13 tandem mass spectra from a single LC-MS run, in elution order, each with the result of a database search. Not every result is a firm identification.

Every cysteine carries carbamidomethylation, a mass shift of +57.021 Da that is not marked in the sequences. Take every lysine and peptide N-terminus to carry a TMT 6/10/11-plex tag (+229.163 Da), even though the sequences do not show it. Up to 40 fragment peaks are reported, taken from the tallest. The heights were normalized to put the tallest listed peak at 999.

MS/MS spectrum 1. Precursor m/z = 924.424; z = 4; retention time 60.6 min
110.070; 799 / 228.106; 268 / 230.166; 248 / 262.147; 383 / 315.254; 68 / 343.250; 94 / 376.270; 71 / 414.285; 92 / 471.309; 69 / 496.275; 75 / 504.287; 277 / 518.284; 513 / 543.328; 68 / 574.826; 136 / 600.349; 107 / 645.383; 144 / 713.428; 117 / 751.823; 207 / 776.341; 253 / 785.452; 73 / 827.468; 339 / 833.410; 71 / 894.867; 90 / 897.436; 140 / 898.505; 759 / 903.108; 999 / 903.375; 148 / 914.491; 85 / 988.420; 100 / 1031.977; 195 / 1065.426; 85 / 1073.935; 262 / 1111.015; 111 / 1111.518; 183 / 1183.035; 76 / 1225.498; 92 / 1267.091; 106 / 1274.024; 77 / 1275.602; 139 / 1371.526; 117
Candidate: LQELNAHIVVSDPEDSTDCPRTPDTPNSDSR
Match probability: 0.90
Also possible: none in contention
Intensity explained: 59%
Measured neutral mass: 3693.667 Da
Annotation: H immonium (110.07); cleaved tag (230.17); y2 (262.15); a1 (315.25); b1 (343.25); b2 (471.31); b7²⁺ (518.28); b8²⁺ (574.83); b3 (600.35); b4 (713.43); y13²⁺ (751.82); y7 (776.34); b5 (827.47); y16-NH3²⁺ (894.87); b6 (898.51); y16²⁺ (903.38); y9 (988.42); y19-NH3²⁺ (1065.43); y19²⁺ (1073.94); y23²⁺ (1274.02)

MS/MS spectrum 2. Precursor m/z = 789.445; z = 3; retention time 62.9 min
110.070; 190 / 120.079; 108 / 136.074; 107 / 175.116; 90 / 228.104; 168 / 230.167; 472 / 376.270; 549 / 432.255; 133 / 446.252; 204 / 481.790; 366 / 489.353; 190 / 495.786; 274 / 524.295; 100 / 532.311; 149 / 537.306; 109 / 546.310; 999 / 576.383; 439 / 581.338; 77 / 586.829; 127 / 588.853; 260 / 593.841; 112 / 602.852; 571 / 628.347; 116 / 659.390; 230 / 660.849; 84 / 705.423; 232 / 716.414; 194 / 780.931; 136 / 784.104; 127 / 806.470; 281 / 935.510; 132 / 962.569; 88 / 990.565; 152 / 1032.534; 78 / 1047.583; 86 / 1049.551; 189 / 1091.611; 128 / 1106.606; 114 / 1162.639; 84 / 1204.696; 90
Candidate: GKCSVTLLNETESLK
Match probability: 0.99
Also possible: none in contention
Intensity explained: 71%
Measured neutral mass: 2365.313 Da
Annotation: cleaved tag (230.17); y1 (376.27); b4²⁺ (446.25); y2 (489.35); b5²⁺ (495.79); b6-H2O²⁺ (537.31); b6²⁺ (546.31); y3 (576.38); b7-H2O²⁺ (593.84); b7²⁺ (602.85); b8²⁺ (659.39); y4 (705.42); b9²⁺ (716.41); b10²⁺ (780.93); y5 (806.47); y6 (935.51); a5 (962.57); b5 (990.57); y7-NH3 (1032.53); y7 (1049.55); b6 (1091.61); y8 (1162.64); b7 (1204.70)

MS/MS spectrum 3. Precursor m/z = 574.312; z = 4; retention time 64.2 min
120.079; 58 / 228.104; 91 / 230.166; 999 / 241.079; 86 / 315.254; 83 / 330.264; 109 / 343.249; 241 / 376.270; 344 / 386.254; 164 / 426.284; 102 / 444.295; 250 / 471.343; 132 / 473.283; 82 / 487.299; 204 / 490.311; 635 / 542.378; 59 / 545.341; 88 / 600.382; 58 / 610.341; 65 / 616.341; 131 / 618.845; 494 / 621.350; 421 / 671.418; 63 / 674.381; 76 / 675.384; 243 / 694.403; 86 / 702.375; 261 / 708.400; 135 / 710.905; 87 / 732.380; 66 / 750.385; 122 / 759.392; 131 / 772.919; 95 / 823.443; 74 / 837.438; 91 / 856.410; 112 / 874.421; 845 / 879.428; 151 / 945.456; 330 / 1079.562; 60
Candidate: LTEEGDALKEEMNK
Match probability: 0.99
Also possible: none in contention
Intensity explained: 90%
Measured neutral mass: 2293.219 Da
Annotation: cleaved tag (230.17); a1 (315.25); b1 (343.25); y1 (376.27); b2-H2O (426.28); b2 (444.30); internal LK (471.34); y2-NH3 (473.28); internal KE (487.30); y2 (490.31); internal ALK (542.38); a3 (545.34); internal LKE (600.38); internal KEE (616.34); y6²⁺ (618.85); y3 (621.35); internal ALKE (671.42); a4 (674.38); y7²⁺ (675.38); b4 (702.38); b9²⁺ (708.40); y8²⁺ (710.91); y4-H2O (732.38); y4 (750.39); b5 (759.39); b10²⁺ (772.92); b11²⁺ (837.44); b6-H2O (856.41); b6 (874.42); y5 (879.43); b7 (945.46)

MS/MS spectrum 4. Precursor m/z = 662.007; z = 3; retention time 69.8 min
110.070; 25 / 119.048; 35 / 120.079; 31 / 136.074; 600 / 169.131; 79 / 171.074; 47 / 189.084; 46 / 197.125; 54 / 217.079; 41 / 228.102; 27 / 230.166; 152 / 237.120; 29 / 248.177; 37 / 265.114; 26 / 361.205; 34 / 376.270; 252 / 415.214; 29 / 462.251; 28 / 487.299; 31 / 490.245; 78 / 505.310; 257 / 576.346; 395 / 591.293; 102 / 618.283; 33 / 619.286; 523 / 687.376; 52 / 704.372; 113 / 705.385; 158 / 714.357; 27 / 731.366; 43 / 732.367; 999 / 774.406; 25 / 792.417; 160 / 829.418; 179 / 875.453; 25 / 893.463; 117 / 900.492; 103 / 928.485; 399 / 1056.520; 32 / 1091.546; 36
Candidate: MEELPVYTSEAEK
Match probability: 0.99
Also possible: none in contention
Intensity explained: 95%
Measured neutral mass: 1982.999 Da
Annotation: Y immonium (136.07); internal PV-CO (169.13); internal TS-H2O (171.07); internal TS (189.08); internal PV (197.13); internal SE (217.08); cleaved tag (230.17); internal YT-CO (237.12); internal YT (265.11); b1 (361.21); y1 (376.27); a2 (462.25); y2-H2O (487.30); b2 (490.25); y2 (505.31); y3 (576.35); a3 (591.29); b3 (619.29); y4-H2O (687.38); a4 (704.37); y4 (705.39); b4-H2O (714.36); b4 (732.37); y5-H2O (774.41); y5 (792.42); b5 (829.42); y6-H2O (875.45); y6 (893.46); a6 (900.49); b6 (928.49); y7 (1056.52); b7 (1091.55)

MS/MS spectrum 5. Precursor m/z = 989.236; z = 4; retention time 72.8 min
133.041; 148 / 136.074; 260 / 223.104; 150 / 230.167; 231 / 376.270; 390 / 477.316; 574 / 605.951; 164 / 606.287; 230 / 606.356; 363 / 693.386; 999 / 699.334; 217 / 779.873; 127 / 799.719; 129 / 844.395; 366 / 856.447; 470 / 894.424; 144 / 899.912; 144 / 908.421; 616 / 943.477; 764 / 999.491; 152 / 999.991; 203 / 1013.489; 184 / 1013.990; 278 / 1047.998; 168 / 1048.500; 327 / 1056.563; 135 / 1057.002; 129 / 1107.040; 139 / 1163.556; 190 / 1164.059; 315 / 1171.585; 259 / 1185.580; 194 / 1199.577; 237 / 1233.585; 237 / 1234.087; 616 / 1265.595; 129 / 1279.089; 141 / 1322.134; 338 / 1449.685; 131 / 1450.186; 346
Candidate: DRREQTTPSEEEQPISVNACLIDISYSETK
Match probability: 0.99
Also possible: none in contention
Intensity explained: 76%
Measured neutral mass: 3952.915 Da
Annotation: C(cam) immonium (133.04); Y immonium (136.07); cleaved tag (230.17); y1 (376.27); y2 (477.32); b13³⁺ (605.95); b13³⁺ M+1 (606.29); y3 (606.36); y4 (693.39); b11²⁺ (779.87); b19³⁺ (799.72); b12²⁺ (844.40); y5 (856.45); b13-NH3²⁺ (899.91); b13²⁺ (908.42); y6 (943.48); b15²⁺ (1013.49); b15²⁺ M+1 (1013.99); b16-H2O²⁺ (1048.00); b16-NH3²⁺ (1048.50); y7 (1056.56); b16²⁺ (1057.00); b18²⁺ (1163.56); b18²⁺ M+1 (1164.06); y8 (1171.59); b20²⁺ (1279.09); b23²⁺ (1449.69); b23²⁺ M+1 (1450.19)

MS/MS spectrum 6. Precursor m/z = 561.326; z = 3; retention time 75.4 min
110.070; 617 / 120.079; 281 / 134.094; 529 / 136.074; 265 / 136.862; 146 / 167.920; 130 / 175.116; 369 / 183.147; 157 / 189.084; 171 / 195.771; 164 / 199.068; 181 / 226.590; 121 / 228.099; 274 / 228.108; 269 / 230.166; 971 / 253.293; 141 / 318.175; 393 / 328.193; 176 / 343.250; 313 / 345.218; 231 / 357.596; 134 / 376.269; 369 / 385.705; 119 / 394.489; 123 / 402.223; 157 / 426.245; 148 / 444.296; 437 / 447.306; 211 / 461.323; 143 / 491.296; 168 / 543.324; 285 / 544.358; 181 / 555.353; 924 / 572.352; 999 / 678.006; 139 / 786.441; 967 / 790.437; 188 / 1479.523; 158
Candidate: LTQVDLNNPIAVR
Match probability: 0.99
Also possible: none in contention
Intensity explained: 47%
Measured neutral mass: 1680.956 Da
Annotation: y1 (175.12); cleaved tag (230.17); y3-NH3 (328.19); b1 (343.25); y3 (345.22); b2 (444.30); a3 (544.36); y5 (555.35); b3 (572.35); b5 (786.44)

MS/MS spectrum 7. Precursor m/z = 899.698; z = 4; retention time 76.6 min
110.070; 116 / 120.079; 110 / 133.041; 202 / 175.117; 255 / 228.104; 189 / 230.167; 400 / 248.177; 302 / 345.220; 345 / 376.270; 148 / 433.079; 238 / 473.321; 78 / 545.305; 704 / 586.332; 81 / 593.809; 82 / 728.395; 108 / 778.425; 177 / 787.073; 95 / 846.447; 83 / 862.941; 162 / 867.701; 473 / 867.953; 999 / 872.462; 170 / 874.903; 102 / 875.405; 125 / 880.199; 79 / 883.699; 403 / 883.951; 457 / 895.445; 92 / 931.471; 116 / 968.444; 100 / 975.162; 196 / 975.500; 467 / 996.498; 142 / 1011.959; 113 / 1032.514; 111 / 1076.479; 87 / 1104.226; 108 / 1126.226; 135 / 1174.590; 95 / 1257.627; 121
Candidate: SLDVRQEELGAM(+15.99)VDKEM(+15.99)AATSAAIEDAVR
Match probability: 0.90
Also possible: none in contention
Intensity explained: 37%
Measured neutral mass: 3594.763 Da
Annotation: y1 (175.12); cleaved tag (230.17); y3 (345.22); b3 (545.31); b8²⁺ (593.81); p-CH4SO⁴⁺ (883.70); p-CH4SO⁴⁺ M+1 (883.95); p-NH3⁴⁺ (895.45); y9 (931.47); y10 (1032.51); y12 (1174.59); y13-CH4SO (1257.63)

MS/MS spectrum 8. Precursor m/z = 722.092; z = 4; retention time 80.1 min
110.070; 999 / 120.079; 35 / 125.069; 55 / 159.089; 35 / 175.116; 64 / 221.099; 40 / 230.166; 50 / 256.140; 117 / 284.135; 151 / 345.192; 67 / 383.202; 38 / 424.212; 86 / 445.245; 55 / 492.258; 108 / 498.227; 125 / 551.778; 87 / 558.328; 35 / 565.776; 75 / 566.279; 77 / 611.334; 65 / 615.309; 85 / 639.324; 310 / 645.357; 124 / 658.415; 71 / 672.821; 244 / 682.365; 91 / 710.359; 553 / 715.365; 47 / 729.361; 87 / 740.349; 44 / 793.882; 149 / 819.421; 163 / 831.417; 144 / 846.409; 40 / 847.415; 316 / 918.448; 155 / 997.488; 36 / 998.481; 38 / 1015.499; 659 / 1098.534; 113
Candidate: DFFAHPWVDLEHM(+15.99)PSGESLAQAR
Match probability: 0.99
Also possible: none in contention
Intensity explained: 94%
Measured neutral mass: 2884.339 Da
Annotation: H immonium (110.07); F immonium (120.08); W immonium (159.09); y1 (175.12); cleaved tag (230.17); internal PW-CO (256.14); internal PW (284.14); b1 (345.19); internal PWV (383.20); b5²⁺ (424.21); y4 (445.25); b2 (492.26); internal PWVD (498.23); y5 (558.33); b7²⁺ (565.78); b7²⁺ M+1 (566.28); a3 (611.33); b8²⁺ (615.31); b3 (639.32); y6 (645.36); b9²⁺ (672.82); a4 (682.37); b4 (710.36); b10²⁺ (729.36); internal PWVDLE (740.35); b11²⁺ (793.88); a5 (819.42); y8 (831.42); b5 (847.42); y9 (918.45); y10-H2O (997.49); y10-NH3 (998.48); y10 (1015.50); y11-CH4SO (1098.53)

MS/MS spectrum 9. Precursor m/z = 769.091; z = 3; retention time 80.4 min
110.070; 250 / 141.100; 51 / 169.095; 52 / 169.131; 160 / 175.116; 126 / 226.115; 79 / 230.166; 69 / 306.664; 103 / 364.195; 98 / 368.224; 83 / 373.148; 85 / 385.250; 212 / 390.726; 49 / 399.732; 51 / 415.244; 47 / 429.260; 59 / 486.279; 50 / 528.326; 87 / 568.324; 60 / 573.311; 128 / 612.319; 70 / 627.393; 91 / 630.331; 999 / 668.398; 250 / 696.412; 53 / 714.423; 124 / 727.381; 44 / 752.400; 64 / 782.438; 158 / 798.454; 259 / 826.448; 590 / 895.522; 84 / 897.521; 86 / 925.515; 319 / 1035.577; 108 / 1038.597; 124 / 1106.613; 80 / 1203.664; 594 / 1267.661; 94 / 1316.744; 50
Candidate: GAAGSGPVVLPAGM(+15.99)INPSVPIR
Match probability: 0.99
Also possible: none in contention
Intensity explained: 80%
Measured neutral mass: 2304.251 Da
Annotation: internal PA-CO (141.10); internal PA (169.10); y1 (175.12); internal PAG (226.12); cleaved tag (230.17); y3-NH3 (368.22); internal PAGM(+15.99) (373.15); y3 (385.25); b3 (429.26); b4 (486.28); b5 (573.31); b6-H2O (612.32); b6 (630.33); y6 (668.40); b7 (727.38); y7 (782.44); a8 (798.45); b8 (826.45); y8 (895.52); a9 (897.52); b9 (925.52); y10-CH4SO (1035.58); b10 (1038.60); y11-CH4SO (1106.61); y12-CH4SO (1203.66); y12 (1267.66); y13-CH4SO (1316.74)

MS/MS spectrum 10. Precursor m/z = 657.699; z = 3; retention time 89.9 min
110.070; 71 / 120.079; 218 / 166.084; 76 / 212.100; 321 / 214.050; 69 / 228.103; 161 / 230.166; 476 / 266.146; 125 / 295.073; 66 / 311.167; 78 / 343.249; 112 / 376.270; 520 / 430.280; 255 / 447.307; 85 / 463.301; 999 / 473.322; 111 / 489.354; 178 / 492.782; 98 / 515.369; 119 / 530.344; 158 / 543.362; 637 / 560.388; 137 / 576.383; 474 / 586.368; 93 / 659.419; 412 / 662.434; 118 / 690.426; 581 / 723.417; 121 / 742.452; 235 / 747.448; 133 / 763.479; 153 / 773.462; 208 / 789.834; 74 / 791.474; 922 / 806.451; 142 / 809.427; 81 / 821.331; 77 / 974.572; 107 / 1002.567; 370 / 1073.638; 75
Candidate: LSIFTPNVM(+15.99)M(+15.99)ISK
Match probability: 0.99
Also possible: none in contention
Intensity explained: 78%
Measured neutral mass: 1970.075 Da
Annotation: F immonium (120.08); internal PN (212.10); cleaved tag (230.17); internal M(+15.99)M(+15.99) (295.07); internal PNV (311.17); b1 (343.25); y1 (376.27); b2 (430.28); y2 (463.30); a3 (515.37); b3 (543.36); y3 (576.38); y4-CH4SO (659.42); a4 (662.43); b4 (690.43); y4 (723.42); a5 (763.48); b5-H2O (773.46); b5 (791.47); y5-CH4SO (806.45); a7 (974.57); b7 (1002.57)

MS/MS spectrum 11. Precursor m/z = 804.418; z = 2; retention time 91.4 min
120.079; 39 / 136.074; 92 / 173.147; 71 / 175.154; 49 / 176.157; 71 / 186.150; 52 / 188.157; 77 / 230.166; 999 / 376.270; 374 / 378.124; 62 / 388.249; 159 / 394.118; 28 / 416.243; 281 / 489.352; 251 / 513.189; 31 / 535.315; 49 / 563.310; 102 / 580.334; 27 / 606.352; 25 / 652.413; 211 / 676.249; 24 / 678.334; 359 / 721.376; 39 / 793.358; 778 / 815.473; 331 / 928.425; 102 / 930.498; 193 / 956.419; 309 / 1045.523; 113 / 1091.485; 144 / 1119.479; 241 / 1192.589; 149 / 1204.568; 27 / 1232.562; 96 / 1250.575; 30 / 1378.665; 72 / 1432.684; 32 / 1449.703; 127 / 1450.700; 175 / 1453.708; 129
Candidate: WFDDYYLK
Match probability: 0.99
Also possible: none in contention
Intensity explained: 84%
Measured neutral mass: 1606.821 Da
Annotation: F immonium (120.08); Y immonium (136.07); cleaved tag (230.17); y1 (376.27); internal FDD (378.12); a1 (388.25); internal DDY (394.12); b1 (416.24); y2 (489.35); a2 (535.32); b2 (563.31); y3 (652.41); b3 (678.33); b4 (793.36); y4 (815.47); a5 (928.43); y5 (930.50); b5 (956.42); y6 (1045.52); a6 (1091.49); b6 (1119.48); y7 (1192.59); a7 (1204.57); b7 (1232.56)

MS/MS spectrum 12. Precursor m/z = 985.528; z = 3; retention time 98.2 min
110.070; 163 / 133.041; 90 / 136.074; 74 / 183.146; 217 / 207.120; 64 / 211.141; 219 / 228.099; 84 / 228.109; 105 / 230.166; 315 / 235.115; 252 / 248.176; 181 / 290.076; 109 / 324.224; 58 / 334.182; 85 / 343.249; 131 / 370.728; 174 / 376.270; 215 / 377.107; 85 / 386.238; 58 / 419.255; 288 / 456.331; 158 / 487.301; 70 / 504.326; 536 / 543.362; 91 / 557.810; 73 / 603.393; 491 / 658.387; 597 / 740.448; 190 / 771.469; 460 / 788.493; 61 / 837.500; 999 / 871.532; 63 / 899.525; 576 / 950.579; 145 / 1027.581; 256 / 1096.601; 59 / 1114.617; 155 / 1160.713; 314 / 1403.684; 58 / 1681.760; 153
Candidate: IISDLQQSCEYDIPILPHVQK
Match probability: 0.99
Also possible: none in contention
Intensity explained: 93%
Measured neutral mass: 2953.562 Da
Annotation: H immonium (110.07); C(cam) immonium (133.04); Y immonium (136.07); internal IP-CO (183.15); internal PH-CO (207.12); internal IP (211.14); cleaved tag (230.17); internal PH (235.12); internal CE (290.08); internal IPI (324.22); internal PHV (334.18); b1 (343.25); y4²⁺ (370.73); y1 (376.27); internal SCE (377.11); y5²⁺ (419.26); b2 (456.33); y2-NH3 (487.30); y2 (504.33); b3 (543.36); y3 (603.39); b4 (658.39); y4 (740.45); b5 (771.47); y5 (837.50); a6 (871.53); b6 (899.53); y6 (950.58); b7 (1027.58); b8-H2O (1096.60); b8 (1114.62); y8 (1160.71); b10 (1403.68); b12 (1681.76)

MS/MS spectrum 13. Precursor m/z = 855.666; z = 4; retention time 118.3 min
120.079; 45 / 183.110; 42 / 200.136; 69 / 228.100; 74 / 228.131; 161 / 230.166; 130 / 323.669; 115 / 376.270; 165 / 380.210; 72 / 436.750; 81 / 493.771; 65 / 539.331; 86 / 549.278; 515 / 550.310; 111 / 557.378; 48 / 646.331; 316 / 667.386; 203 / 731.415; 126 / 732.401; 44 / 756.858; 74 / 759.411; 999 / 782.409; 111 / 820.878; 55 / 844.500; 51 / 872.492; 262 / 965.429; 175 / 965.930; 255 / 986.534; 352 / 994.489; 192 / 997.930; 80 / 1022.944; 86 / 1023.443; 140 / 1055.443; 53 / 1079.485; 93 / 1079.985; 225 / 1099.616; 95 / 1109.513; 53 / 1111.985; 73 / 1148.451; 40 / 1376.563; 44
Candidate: GFDPLLNLVLDGTM(+15.99)EYMRDPDDQYK
Match probability: 0.55
Also possible: GFDPLLNLVLDGTMEYM(+15.99)RDPDDQYK - 0.35
These differ only in where the modification sits.
Measured neutral mass: 3418.635 Da
Annotation for the leading candidate: F immonium (120.08); internal LN-CO (200.14); internal LN (228.13); cleaved tag (230.17); y1 (376.27); y2 (539.33); b3 (549.28); b4 (646.33); y3 (667.39); a5 (731.42); b5 (759.41); y4 (782.41); a6 (844.50); b6 (872.49); b7 (986.53); y6 (994.49); b8 (1099.62); y7 (1109.51)

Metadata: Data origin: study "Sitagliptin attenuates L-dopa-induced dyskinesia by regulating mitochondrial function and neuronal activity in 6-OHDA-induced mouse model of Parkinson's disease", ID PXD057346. The sample originates from Mus musculus. Peptides were produced with trypsin as the protease. MS/MS on Orbitrap Exploris 240, fragmentation by HCD.